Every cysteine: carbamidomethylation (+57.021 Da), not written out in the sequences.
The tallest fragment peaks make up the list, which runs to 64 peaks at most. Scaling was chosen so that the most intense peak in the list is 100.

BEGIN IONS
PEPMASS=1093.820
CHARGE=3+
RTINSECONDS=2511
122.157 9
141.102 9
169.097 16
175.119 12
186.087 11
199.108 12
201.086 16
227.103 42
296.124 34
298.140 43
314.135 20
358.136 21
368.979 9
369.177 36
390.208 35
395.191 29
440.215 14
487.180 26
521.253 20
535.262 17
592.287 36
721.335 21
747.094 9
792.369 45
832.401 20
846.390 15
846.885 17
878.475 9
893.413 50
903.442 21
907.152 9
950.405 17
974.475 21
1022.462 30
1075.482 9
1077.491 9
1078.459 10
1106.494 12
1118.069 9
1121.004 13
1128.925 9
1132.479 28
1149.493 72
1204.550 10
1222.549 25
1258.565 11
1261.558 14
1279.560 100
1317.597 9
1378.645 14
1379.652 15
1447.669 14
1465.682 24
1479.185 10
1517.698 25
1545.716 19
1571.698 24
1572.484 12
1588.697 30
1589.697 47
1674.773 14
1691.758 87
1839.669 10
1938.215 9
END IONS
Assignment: [+43.0058]-GQEEQPTHQAPAEAAPESVGEAETAEAMGSAR
Probability: 99%
Mods: carbamylation on the N-terminus
Molecular formula: C132H207N41O55S
Calculated mass: 3278.4382 Da
Matched intensity: 81%
Taxon: Homo sapiens
Measured neutral mass: 3278.438 Da
Order not fixed by the main ion series: G1-E3, Q5-H8, P11-A12, E13-A15, P16-E17, E21-A22, G29-A31
Fragment matches: internal AP-CO (141.102), internal AP (169.097), y1 (175.119), internal PT (199.108), internal AE (201.086), internal PE (227.103), internal PES-H2O (296.124), internal PAE (298.140), internal PES (314.135), b3 (358.136), internal APAE (369.177), y4 (390.208), internal PAEAA (440.215), b4 (487.180), y5 (521.253), internal PTHQA (535.262), y6 (592.287), y7 (721.335), y8 (792.369), y17++ (846.390), y17++ isotope (846.885), y9 (893.413), b8 (950.405), y10 (1022.462), y11-H2O (1075.482), b9 (1078.459), b22-NH3++ (1121.004), b10-NH3 (1132.479), b10 (1149.493), y12-H2O (1204.550), y12 (1222.549), y13-H2O (1261.558), y13 (1279.560), b12 (1317.597), y14 (1378.645), y14 isotope (1379.652), y15-H2O (1447.669), y15 (1465.682), y30-NH3++ (1517.698), b15-NH3 (1571.698), b15 (1588.697), b15 isotope (1589.697), y17 (1691.758)

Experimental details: The analysed material came from Homo sapiens. Recorded for this sample: clinical group: histologically normal; time: adult; material: monocytes; extract: basic reversed-phase peptide fractionation; method: basic reversed-phase fractionation, LTQ Orbitrap Elite; fraction: 08. Digestion enzyme: trypsin. The experiment used HCD for fragmentation.